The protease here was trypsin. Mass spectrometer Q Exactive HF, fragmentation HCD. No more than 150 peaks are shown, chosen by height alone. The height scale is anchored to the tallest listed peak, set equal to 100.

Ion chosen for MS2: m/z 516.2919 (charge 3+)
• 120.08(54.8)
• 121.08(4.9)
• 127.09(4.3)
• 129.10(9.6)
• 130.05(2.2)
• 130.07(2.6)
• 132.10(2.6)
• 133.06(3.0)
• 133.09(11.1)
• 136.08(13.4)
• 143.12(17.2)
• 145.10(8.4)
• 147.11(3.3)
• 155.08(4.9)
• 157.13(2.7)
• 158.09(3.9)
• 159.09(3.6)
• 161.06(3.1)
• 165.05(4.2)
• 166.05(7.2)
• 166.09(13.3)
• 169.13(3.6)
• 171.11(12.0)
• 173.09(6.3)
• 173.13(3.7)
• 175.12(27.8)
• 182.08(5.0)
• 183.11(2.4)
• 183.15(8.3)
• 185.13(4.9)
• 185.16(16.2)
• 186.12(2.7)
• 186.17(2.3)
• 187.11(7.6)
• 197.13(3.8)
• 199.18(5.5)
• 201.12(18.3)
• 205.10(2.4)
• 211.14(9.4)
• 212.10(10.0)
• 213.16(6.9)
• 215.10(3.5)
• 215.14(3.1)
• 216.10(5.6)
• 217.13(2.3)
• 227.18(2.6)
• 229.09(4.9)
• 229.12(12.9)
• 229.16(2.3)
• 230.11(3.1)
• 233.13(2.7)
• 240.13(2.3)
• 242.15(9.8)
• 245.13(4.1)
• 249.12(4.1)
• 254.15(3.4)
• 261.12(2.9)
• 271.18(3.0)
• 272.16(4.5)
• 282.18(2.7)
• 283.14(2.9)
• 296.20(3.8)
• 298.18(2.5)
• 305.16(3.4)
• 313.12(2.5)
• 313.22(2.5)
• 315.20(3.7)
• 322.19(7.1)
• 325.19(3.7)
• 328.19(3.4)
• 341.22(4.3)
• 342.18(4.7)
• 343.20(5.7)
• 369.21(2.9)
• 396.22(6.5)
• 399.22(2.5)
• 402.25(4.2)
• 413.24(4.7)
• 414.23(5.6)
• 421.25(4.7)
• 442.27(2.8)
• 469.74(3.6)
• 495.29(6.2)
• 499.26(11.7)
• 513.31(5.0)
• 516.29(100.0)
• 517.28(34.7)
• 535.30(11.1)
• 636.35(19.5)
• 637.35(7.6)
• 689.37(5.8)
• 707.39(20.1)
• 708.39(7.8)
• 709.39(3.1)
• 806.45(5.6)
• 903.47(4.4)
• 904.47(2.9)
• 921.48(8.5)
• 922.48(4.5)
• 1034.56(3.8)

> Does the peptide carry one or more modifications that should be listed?
No, none.

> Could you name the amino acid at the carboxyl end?
Residue: arginine (R).

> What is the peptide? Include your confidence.
ATGLAVIDVATNVFR [99%]

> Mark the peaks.
120.08 immonium F
121.08 immonium F iso1
143.12 int GL-CO
145.10 a2
155.08 b2-H2O
157.13 int LA-CO
158.09 y1-NH3
171.11 int GL
173.09 b2
175.12 y1
185.13 int LA
185.16 int VI-CO
186.17 int VI-CO iso1
187.11 int DV-CO
201.12 int ID-CO
212.10 b3-H2O
213.16 int VI
215.10 int DV
216.10 int TN
229.12 int ID
230.11 b3
242.15 int GLA
254.15 int TGL-H2O
272.16 int TGL
305.16 y2-NH3
315.20 a4
322.19 y2
325.19 b4-H2O
328.19 int VID
341.22 int GLAV
343.20 b4
396.22 b5-H2O
399.22 int AVID
414.23 b5
421.25 y3
495.29 b6-H2O
513.31 b6
516.29 parent^3
535.30 y4
636.35 y5
637.35 y5 iso1
689.37 y6-H2O
707.39 y6
708.39 y6 iso1
806.45 y7
903.47 y8-H2O
904.47 y8-H2O iso1
921.48 y8
922.48 y8 iso1
1034.56 y9

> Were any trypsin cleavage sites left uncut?
Missed cleavages: none.

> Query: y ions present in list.
y1, y2, y3, y4, y5, y6, y7, y8 and y9.

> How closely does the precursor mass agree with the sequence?
Expected m/z 516.2911; deviation +1.5 ppm.

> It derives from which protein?
Quinone oxidoreductase-like protein 2 (Cryzl2, Q3UNZ8), residues 175 to 189.